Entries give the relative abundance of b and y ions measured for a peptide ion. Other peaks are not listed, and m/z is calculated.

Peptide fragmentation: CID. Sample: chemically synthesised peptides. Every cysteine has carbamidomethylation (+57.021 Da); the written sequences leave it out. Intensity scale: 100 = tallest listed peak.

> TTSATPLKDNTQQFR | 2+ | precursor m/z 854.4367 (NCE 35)
(290.1347,2%) "b3"
(322.1874,5%) "y2"
(450.2459,7%) "y3"
(515.2642,1%) "b10^2"
(518.7621,6%) "y8^2"
(575.3042,3%) "y9^2"
(578.3045,7%) "y4"
(623.8306,52%) "y10^2"
(672.3563,2%) "b7"
(674.3544,19%) "y11^2"
(679.3522,8%) "y5"
(753.3890,22%) "y13^2"
(793.3951,50%) "y6"
(800.4512,19%) "b8"
(803.9128,4%) "y14^2"
(908.4221,36%) "y7"
(915.4782,8%) "b9"
(1029.5211,6%) "b10"
(1036.5171,28%) "y8"
(1130.5688,2%) "b11"
(1149.6011,10%) "y9"
(1246.6538,100%) "y10"
(1258.6273,2%) "b12"
(1347.7015,12%) "y11"
(1418.7386,2%) "y12"
(1505.7706,6%) "y13"
(1533.7544,2%) "b14"

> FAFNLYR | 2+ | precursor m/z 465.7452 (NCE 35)
(175.1190,4%) "y1"
(219.1128,30%) "b2"
(283.1583,1%) "y4^2"
(338.1823,21%) "y2"
(356.6925,14%) "y5^2"
(366.1812,9%) "b3"
(392.2110,2%) "y6^2"
(451.2664,12%) "y3"
(480.2242,3%) "b4"
(565.3093,28%) "y4"
(593.3082,5%) "b5"
(712.3777,100%) "y5"
(756.3715,2%) "b6"
(783.4148,9%) "y6"

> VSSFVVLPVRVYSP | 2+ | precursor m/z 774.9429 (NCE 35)
(274.1397,1%) "b3"
(366.1660,2%) "y3"
(409.2320,1%) "y7^2"
(421.2082,5%) "b4"
(465.2344,1%) "y4"
(515.3082,1%) "y9^2"
(520.2766,13%) "b5"
(592.3635,2%) "b11^2"
(619.3450,15%) "b6"
(621.3355,10%) "y5"
(638.3766,1%) "y11^2"
(673.8952,7%) "b12^2"
(720.4039,2%) "y6"
(725.4086,1%) "y13^2"
(732.4291,39%) "b7"
(817.4567,100%) "y7"
(829.4818,2%) "b8"
(928.5502,5%) "b9"
(930.5407,34%) "y8"
(1029.6091,28%) "y9"
(1084.6514,4%) "b10"
(1128.6776,5%) "y10"
(1183.7197,9%) "b11"
(1275.7460,1%) "y11"
(1346.7831,32%) "b12"
(1362.7780,1%) "y12"
(1433.8151,16%) "b13"
(1449.8101,1%) "y13"

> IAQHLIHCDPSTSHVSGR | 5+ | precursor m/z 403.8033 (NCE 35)
(175.1190,1%) "y1"
(185.1284,4%) "b2"
(185.7714,1%) "y5^3"
(209.6241,1%) "y4^2"
(214.7821,1%) "y6^3"
(225.6266,2%) "b4^2"
(232.1404,1%) "y2"
(271.8292,1%) "b7^3"
(278.1535,4%) "y5^2"
(282.1686,1%) "b5^2"
(309.8263,19%) "y9^3"
(313.1870,1%) "b3"
(319.1725,9%) "y3"
(321.6695,1%) "y6^2"
(348.1686,1%) "y10^3"
(363.5150,100%) "b9^3"
(372.1934,13%) "y7^2"
(395.8660,16%) "b10^3"
(407.2401,1%) "b7^2"
(415.7094,8%) "y8^2"
(418.2408,6%) "y4"
(424.8766,2%) "b11^3"
(447.1985,3%) "y12^3"
(458.5592,19%) "b12^3"
(464.2358,90%) "y9^2"
(484.8931,9%) "y13^3"
(521.7493,3%) "y10^2"
(522.5878,6%) "y14^3"
(533.2562,4%) "b14^3"
(544.7689,13%) "b9^2"
(555.2997,1%) "y5"
(563.3300,1%) "b5"
(566.2790,1%) "b15^3"
(568.2741,9%) "y15^3"
(593.2953,5%) "b10^2"
(595.2897,1%) "b16^3"
(601.7646,2%) "y11^2"
(636.8113,1%) "b11^2"
(642.3318,1%) "y6"
(670.2940,1%) "y12^2"
(676.4141,1%) "b6"
(687.3351,1%) "b12^2"
(726.8361,1%) "y13^2"
(730.8512,1%) "b13^2"
(743.3795,1%) "y7"
(783.3781,1%) "y14^2"
(813.4730,1%) "b7"
(830.4115,1%) "y8"
(927.4643,1%) "y9"
(1088.5305,1%) "b9"

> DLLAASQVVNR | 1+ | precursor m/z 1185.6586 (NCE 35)
(342.2024,1%) "b3"
(388.2303,1%) "y3"
(413.2395,2%) "b4"
(484.2766,2%) "b5"
(487.2987,1%) "y4"
(571.3086,2%) "b6"
(615.3573,2%) "y5"
(699.3672,2%) "b7"
(702.3893,2%) "y6"
(773.4265,2%) "y7"
(798.4356,6%) "b8"
(844.4636,2%) "y8"
(897.5040,2%) "b9"
(957.5476,4%) "y9"
(1011.5469,1%) "b10"
(1070.6317,100%) "y10"

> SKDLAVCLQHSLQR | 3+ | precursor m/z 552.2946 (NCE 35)
(166.0842,1%) "b3^2"
(175.1190,2%) "y1"
(216.1343,26%) "b2"
(222.6263,1%) "b4^2"
(252.1505,1%) "y4^2"
(258.1448,1%) "b5^2"
(303.1775,4%) "y2"
(307.6790,1%) "b6^2"
(320.6799,7%) "y5^2"
(331.1612,18%) "b3"
(384.7092,2%) "y6^2"
(387.6944,1%) "b7^2"
(416.2616,10%) "y3"
(441.2512,5%) "y7^2"
(444.2364,14%) "b8^2"
(444.2453,14%) "b4"
(503.2936,29%) "y4"
(508.2657,2%) "b9^2"
(515.2824,11%) "b5"
(521.2665,28%) "y8^2"
(570.8008,37%) "y9^2"
(576.7952,6%) "b10^2"
(606.3193,100%) "y10^2"
(614.3508,11%) "b6"
(620.3112,2%) "b11^2"
(640.3525,35%) "y5"
(662.8613,70%) "y11^2"
(676.8532,3%) "b12^2"
(740.8824,5%) "b13^2"
(768.4111,14%) "y6"
(774.3815,5%) "b7"
(784.4223,1%) "y13^2"
(881.4952,8%) "y7"
(887.4655,3%) "b8"
(1015.5241,4%) "b9"
(1041.5259,9%) "y8"
(1140.5942,2%) "y9"
(1152.5830,1%) "b10"
(1211.6313,1%) "y10"
(1239.6150,1%) "b11"

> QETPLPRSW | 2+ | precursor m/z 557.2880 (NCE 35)
(205.0972,2%) "y1"
(258.1085,14%) "b2"
(273.1452,1%) "y4^2"
(292.1292,2%) "y2"
(329.6872,1%) "y5^2"
(359.1561,14%) "b3"
(378.2136,52%) "y6^2"
(428.7374,14%) "y7^2"
(448.2303,4%) "y3"
(455.2431,3%) "b8^2"
(456.2089,3%) "b4"
(493.2587,1%) "y8^2"
(545.2831,100%) "y4"
(569.2930,7%) "b5"
(658.3671,4%) "y5"
(666.3457,1%) "b6"
(755.4199,47%) "y6"
(822.4468,1%) "b7"
(856.4676,18%) "y7"
(909.4789,1%) "b8"
(985.5101,1%) "y8"

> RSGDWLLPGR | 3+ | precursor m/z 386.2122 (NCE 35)
(165.1002,7%) "y3^2"
(175.1190,1%) "y1"
(208.5981,1%) "b4^2"
(221.6423,8%) "y4^2"
(232.1404,2%) "y2"
(244.1404,1%) "b2"
(278.1843,2%) "y5^2"
(301.1619,1%) "b3"
(301.6377,2%) "b5^2"
(329.1932,56%) "y3"
(358.1797,29%) "b6^2"
(371.2239,1%) "y6^2"
(414.7218,100%) "b7^2"
(428.7374,1%) "y7^2"
(442.2773,25%) "y4"
(463.2481,1%) "b8^2"
(491.7589,1%) "b9^2"
(500.7642,1%) "y9^2"
(555.3613,1%) "y5"
(602.2681,7%) "b5"
(715.3522,18%) "b6"
(741.4406,1%) "y6"
(828.4363,4%) "b7"
(856.4676,1%) "y7"

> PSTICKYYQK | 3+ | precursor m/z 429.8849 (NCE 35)
(138.0893,1%) "y2^2"
(147.1128,4%) "y1"
(185.0921,5%) "b2"
(275.1714,4%) "y2"
(286.1397,3%) "b3"
(301.1526,9%) "y4^2"
(344.1783,1%) "b6^2"
(365.2001,3%) "y5^2"
(425.7100,1%) "b7^2"
(438.2347,9%) "y3"
(445.2155,5%) "y6^2"
(501.7575,8%) "y7^2"
(507.2417,10%) "b8^2"
(552.2813,57%) "y8^2"
(559.2545,5%) "b5"
(571.2710,4%) "b9^2"
(595.7974,100%) "y9^2"
(601.2980,37%) "y4"
(687.3494,5%) "b6"
(729.3930,5%) "y5"
(850.4128,1%) "b7"
(889.4236,4%) "y6"
(1002.5077,1%) "y7"
(1013.4761,1%) "b8"